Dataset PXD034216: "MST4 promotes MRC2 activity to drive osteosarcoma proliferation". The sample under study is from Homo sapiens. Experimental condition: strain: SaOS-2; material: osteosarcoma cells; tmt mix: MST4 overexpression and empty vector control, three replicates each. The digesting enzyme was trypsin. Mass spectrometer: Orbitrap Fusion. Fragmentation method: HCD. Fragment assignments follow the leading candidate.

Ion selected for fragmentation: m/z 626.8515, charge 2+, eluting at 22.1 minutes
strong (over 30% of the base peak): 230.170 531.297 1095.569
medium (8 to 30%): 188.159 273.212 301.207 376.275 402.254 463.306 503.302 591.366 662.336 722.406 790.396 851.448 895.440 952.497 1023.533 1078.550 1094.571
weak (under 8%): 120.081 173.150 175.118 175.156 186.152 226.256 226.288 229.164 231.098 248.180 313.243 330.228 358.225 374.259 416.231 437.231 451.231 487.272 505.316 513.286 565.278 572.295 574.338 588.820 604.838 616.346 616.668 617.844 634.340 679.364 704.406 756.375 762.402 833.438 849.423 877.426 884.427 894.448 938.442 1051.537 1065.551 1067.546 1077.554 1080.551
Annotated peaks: 376.28 y1 +K(+229.16) | 463.31 y2 +S | 591.37 y3 +Q | 722.41 y4 +M | 851.45 y5 +E | 952.50 y6 +T | 301.21 b1 +(+229.16)-A | 402.25 b2 +T | 531.30 b3 +E | 662.34 b4 +M | 790.40 b5 +Q | 877.43 b6 +S | 574.34 y3-NH3 | 833.44 y5-H2O | 513.29 b3-H2O | 273.21 a1 | 374.26 a2 | 503.30 a3 | 634.34 a4 | 762.40 a5 | 617.84 p-H2O^2 | 231.10 internal TE | 230.17 cleaved tag
Rank 1: (+229.16)-ATEMQSK(+229.16)
Chance of being right: 99%
PTMs: a TMT 6/10/11-plex tag on the N-terminus and a TMT 6/10/11-plex tag on K7 | Monoisotopic mass: 1251.6899 Da | Intensity explained: 61% | Bond coverage: 6 of 6 | Organism: Homo sapiens | Order not shown by the fragments: none